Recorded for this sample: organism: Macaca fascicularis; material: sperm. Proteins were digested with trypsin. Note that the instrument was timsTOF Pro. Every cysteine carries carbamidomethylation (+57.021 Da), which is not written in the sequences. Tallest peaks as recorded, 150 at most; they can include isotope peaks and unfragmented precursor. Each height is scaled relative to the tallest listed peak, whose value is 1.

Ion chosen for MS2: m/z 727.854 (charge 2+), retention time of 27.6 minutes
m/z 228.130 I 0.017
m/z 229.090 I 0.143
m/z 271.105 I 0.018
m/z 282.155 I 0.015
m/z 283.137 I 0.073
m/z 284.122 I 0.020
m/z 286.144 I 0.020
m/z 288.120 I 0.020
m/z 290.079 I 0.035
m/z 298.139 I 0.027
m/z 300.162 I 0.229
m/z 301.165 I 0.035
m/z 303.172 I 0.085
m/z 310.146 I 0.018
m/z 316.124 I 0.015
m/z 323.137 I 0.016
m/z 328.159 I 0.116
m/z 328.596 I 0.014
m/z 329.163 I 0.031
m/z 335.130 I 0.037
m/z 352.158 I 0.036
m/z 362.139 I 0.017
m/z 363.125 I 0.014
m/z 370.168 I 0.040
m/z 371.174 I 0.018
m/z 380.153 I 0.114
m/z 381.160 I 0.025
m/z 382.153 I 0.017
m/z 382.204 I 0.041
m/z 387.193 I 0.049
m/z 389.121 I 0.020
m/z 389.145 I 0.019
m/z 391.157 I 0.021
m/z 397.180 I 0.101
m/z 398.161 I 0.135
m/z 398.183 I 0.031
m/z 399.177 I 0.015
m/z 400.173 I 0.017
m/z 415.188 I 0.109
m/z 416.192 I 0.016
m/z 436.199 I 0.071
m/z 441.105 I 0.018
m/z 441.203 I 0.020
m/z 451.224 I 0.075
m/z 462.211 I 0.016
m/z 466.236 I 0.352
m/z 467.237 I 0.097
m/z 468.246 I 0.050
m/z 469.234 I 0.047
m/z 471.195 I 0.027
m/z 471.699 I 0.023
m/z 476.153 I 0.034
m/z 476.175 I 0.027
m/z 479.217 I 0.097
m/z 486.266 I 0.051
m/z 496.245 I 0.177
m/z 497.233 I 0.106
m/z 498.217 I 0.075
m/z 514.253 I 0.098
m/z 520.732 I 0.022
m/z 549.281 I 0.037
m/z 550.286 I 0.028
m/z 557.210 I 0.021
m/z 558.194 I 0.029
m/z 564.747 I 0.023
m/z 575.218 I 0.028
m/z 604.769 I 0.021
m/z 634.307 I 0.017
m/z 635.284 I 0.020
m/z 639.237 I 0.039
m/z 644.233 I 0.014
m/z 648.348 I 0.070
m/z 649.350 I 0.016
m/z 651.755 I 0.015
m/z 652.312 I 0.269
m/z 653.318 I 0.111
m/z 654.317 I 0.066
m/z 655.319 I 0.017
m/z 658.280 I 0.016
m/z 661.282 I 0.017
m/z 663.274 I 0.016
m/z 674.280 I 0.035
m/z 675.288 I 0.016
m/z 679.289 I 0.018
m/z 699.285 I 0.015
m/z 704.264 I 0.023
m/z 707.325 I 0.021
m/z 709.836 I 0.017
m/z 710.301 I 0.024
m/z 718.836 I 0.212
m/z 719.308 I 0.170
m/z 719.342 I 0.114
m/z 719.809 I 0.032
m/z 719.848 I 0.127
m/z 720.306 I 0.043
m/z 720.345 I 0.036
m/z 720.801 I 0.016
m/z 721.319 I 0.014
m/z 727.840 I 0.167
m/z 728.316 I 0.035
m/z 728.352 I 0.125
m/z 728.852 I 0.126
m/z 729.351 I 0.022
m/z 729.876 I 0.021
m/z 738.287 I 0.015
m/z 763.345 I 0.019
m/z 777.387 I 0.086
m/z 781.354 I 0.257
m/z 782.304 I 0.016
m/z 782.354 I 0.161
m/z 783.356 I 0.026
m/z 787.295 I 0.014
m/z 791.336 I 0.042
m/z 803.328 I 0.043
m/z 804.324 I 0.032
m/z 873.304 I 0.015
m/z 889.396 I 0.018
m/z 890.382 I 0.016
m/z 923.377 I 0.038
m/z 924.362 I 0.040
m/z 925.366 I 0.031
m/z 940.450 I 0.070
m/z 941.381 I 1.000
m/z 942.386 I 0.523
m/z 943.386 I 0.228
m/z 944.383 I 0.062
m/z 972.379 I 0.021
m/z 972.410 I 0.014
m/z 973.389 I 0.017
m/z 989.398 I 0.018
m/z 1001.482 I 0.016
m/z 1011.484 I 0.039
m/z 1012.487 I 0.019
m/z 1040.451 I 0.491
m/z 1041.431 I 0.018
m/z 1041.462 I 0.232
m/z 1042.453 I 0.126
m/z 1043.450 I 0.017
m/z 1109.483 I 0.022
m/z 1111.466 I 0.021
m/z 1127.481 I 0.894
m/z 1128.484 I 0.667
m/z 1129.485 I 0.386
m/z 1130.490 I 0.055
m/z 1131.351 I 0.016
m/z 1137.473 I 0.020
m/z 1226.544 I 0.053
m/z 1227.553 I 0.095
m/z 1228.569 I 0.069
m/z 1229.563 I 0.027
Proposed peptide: QVSEAYEVLSDSK
Estimated confidence: 0.90
Close rivals: n/a
Modified residues: none; Bonds covered: 7 of 12; Measured neutral mass: 1453.693 Da; Residues the ladder does not order: Q1-V2, S3-E4, S10-K13
Peak annotations: 718.836 precursor-H2O 2+, 727.840 precursor 2+, 719.848 precursor-H2O 2+ 13C2, 719.342 precursor-H2O 2+ 13C, 497.233 b5-H2O, 1227.553 y11, 777.387 y7, 498.217 b5-NH3, 436.199 y4, 940.450 y8, 648.348 y6, 1011.484 y9, 549.281 y5, 720.345 precursor-H2O 2+ 13C3, 550.286 y5 13C, 298.139 b3-NH3, 1012.487 y9 13C, 228.130 b2, 649.350 y6 13C, 462.211 y8-NH3 2+, 1001.482 b9-H2O